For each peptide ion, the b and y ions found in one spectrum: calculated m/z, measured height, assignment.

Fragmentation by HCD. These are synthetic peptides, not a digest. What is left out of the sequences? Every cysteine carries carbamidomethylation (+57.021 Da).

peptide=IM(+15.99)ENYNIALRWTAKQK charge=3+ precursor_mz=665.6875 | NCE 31
- 147.1128	12 y1+
- 261.1267	30 b2+
- 275.1714	14 y2+
- 390.1693	7 b3+
- 403.2664	4 y3+
- 459.2694	1 y7++
- 474.3035	4 y4+
- 504.2122	3 b4+
- 515.8115	3 y8++
- 551.3300	11 y9++
- 575.3511	2 y5+
- 607.8720	4 y10++
- 664.8935	13 y11++
- 746.4252	17 y12++
- 761.4304	2 y6+
- 803.4467	29 y13++
- 867.9680	100 y14++
- 917.5316	2 y7+
- 924.9749	2 b15++
- 941.4857	31 y15++
- 1101.6527	4 y9+
- 1328.7798	1 y11+

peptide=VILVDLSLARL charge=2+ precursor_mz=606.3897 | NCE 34
- 213.1598	100 b2+
- 288.2030	3 y2+
- 326.2438	33 b3+
- 359.2401	7 y3+
- 425.3122	2 b4+
- 472.3242	9 y4+
- 540.3392	2 b5+
- 559.3562	30 y5+
- 672.4403	38 y6+
- 787.4672	79 y7+
- 886.5356	63 y8+
- 999.6197	82 y9+
- 1112.7037	3 y10+

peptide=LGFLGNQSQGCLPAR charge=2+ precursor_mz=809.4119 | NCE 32
- 171.1128	6 b2+
- 175.1190	11 y1+
- 246.1561	4 y2+
- 318.1812	44 b3+
- 343.2088	59 y3+
- 431.2653	2 b4+
- 456.2929	14 y4+
- 488.2867	2 b5+
- 508.7507	2 y9++
- 602.3297	3 b6+
- 616.3235	7 y5+
- 650.8250	4 y12++
- 673.3450	41 y6+
- 730.3882	2 b7+
- 801.4036	27 y7+
- 888.4356	70 y8+
- 1016.4942	31 y9+
- 1130.5371	27 y10+
- 1187.5586	100 y11+
- 1300.6427	16 y12+
- 1447.7111	1 y13+
- 1504.7325	1 y14+

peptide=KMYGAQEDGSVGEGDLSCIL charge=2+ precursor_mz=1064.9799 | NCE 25
- 245.1860	29 y2+
- 260.1427	7 b2+
- 405.2166	56 y3+
- 423.2061	17 b3+
- 480.2275	7 b4+
- 492.2487	27 y4+
- 551.2646	25 b5+
- 605.3327	9 y5+
- 676.7930	9 b13++
- 679.3232	31 b6+
- 762.8172	82 b15++
- 777.3811	21 y7+
- 808.3658	32 b7+
- 819.3593	77 b16++
- 862.8752	47 b17++
- 906.4237	11 y8+
- 923.3928	43 b8+
- 942.8906	60 b18++
- 963.4452	77 y9+
- 980.4142	10 b9+
- 999.4326	49 b19++
- 1062.5135	18 y10+
- 1067.4463	33 b10+
- 1166.5146	100 b11+
- 1206.5671	10 y12+
- 1223.5361	14 b12+
- 1352.5787	28 b13+
- 1409.6002	7 b14+
- 1524.6271	7 b15+

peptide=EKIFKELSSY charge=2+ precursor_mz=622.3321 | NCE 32
- 182.0812	100 y1+
- 258.1448	21 b2+
- 269.1132	85 y2+
- 356.1452	15 y3+
- 371.2289	64 b3+
- 469.2293	3 y4+
- 518.2973	39 b4+
- 531.7951	3 b9++
- 557.8108	18 y9++
- 598.2719	3 y5+
- 646.3923	7 b5+
- 726.3668	36 y6+
- 775.4349	5 b6+
- 873.4352	57 y7+
- 888.5189	11 b7+
- 975.5510	10 b8+
- 986.5193	41 y8+
- 1062.5830	7 b9+

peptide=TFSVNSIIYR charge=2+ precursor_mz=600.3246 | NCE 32
- 175.1190	6 y1+
- 249.1234	27 b2+
- 336.1554	9 b3+
- 338.1823	7 y2+
- 451.2664	11 y3+
- 564.3504	8 y4+
- 651.3824	17 y5+
- 765.4254	52 y6+
- 864.4938	21 y7+
- 951.5258	100 y8+
- 1098.5942	2 y9+

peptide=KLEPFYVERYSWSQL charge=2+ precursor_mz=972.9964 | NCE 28
- 132.1019	2 y1+
- 242.1863	18 b2+
- 260.1605	12 y2+
- 347.1925	12 y3+
- 371.2289	100 b3+
- 468.2816	2 b4+
- 533.2719	29 y4+
- 615.3501	9 b5+
- 620.3038	3 y5+
- 663.3481	2 b10++
- 706.8641	3 b11++
- 778.4134	11 b6+
- 783.3672	2 y6+
- 787.8856	19 y12++
- 799.9037	16 b12++
- 843.4197	18 b13++
- 852.4069	11 y13++
- 877.4818	9 b7+
- 907.4490	47 b14++
- 939.4683	13 y7+
- 1006.5244	6 b8+
- 1068.5109	17 y8+
- 1162.6255	4 b9+
- 1167.5793	18 y9+
- 1325.6888	3 b10+
- 1330.6426	13 y10+
- 1412.7208	2 b11+
- 1477.7111	3 y11+
- 1574.7638	18 y12+

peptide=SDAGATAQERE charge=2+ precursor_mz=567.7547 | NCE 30
- 148.0604	6 y1+
- 203.0663	52 b2+
- 274.1034	26 b3+
- 304.1616	6 y2+
- 331.1248	18 b4+
- 367.1774	4 y6++
- 402.1619	20 b5+
- 402.6960	3 y7++
- 433.2041	14 y3+
- 466.7253	12 y9++
- 503.2096	5 b6+
- 561.2627	29 y4+
- 632.2998	56 y5+
- 733.3475	100 y6+
- 804.3846	32 y7+
- 861.4061	70 y8+
- 932.4432	31 y9+

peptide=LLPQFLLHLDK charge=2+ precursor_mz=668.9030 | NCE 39
- 147.1128	34 y1+
- 227.1754	21 b2+
- 262.1397	50 y2+
- 375.2238	36 y3+
- 512.2827	96 y4+
- 555.8190	29 y9++
- 599.3552	28 b5+
- 625.3668	49 y5+
- 738.4509	41 y6+
- 885.5193	100 y7+
- 1013.5778	28 y8+
- 1110.6306	58 y9+

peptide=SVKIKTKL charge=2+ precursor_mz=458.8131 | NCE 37
- 132.1019	22 y1+
- 187.1077	35 b2+
- 260.1969	57 y2+
- 315.2027	9 b3+
- 361.2445	61 y3+
- 365.7629	35 y6++
- 393.2658	9 b7++
- 415.2971	4 y7++
- 428.2867	39 b4+
- 489.3395	100 y4+
- 556.3817	4 b5+
- 602.4236	70 y5+
- 657.4294	9 b6+
- 730.5186	87 y6+

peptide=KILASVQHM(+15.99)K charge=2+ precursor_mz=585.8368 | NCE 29
- 147.1128	7 y1+
- 242.1863	17 b2+
- 294.1482	20 y2+
- 355.2704	7 b3+
- 408.7053	4 y7++
- 426.3075	8 b4+
- 431.2071	21 y3+
- 439.2664	5 b8++
- 465.2473	23 y8++
- 512.7841	7 b9++
- 521.7893	15 y9++
- 559.2657	7 y4+
- 658.3341	7 y5+
- 745.3661	39 y6+
- 816.4033	52 y7+
- 877.5254	5 b8+
- 929.4873	100 y8+
- 1042.5714	25 y9+

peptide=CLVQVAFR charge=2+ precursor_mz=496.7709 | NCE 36
- 175.1190	16 y1+
- 274.1220	40 b2+
- 322.1874	6 y2+
- 373.1904	12 b3+
- 393.2245	18 y3+
- 492.2929	28 y4+
- 501.2490	1 b4+
- 620.3515	60 y5+
- 719.4199	100 y6+
- 832.5040	10 y7+